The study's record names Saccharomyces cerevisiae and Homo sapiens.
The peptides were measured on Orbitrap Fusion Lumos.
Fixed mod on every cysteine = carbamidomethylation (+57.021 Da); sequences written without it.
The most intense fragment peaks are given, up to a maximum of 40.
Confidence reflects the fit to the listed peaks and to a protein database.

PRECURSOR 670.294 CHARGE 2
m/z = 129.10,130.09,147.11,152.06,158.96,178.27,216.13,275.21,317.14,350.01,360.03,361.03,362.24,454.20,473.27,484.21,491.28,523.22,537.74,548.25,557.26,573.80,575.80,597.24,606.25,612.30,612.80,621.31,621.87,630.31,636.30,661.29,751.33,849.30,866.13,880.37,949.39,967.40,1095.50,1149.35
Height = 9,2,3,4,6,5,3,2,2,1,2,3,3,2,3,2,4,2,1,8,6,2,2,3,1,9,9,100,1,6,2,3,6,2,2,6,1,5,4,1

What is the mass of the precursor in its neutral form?
Subtract 1.00728 from the m/z and multiply the result by 2: 1338.573 Da.

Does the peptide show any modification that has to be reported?
Yes, specifically phosphorylation on S4.

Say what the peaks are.
147.11	y1+
275.21	y2+
362.24	y3+
491.28	y4+
317.14	b2+
454.20	b3+
849.30	b6+
597.24	b9++
129.10	y1-H2O+
130.09	y1-NH3+
473.27	y4-H2O+
523.22	b4-H3PO4+
636.30	b5-H3PO4+
751.33	b6-H3PO4+
880.37	b7-H3PO4+
967.40	b8-H3PO4+
484.21	b8-H3PO4++
1095.50	b9-H3PO4+
548.25	b9-H3PO4++
621.31	precursor-H3PO4++
661.29	precursor-H2O++
216.13	int. SK

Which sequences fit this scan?
RCHS(ph)LDESKK
Match confidence: very high

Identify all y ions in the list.
y1, y2, y3 and y4.

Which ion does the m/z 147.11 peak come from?
You are looking at y1+ at m/z 147.11, which corresponds to the last residue (K), charge 1+.

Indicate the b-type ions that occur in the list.
b2, b3, b6 and b9.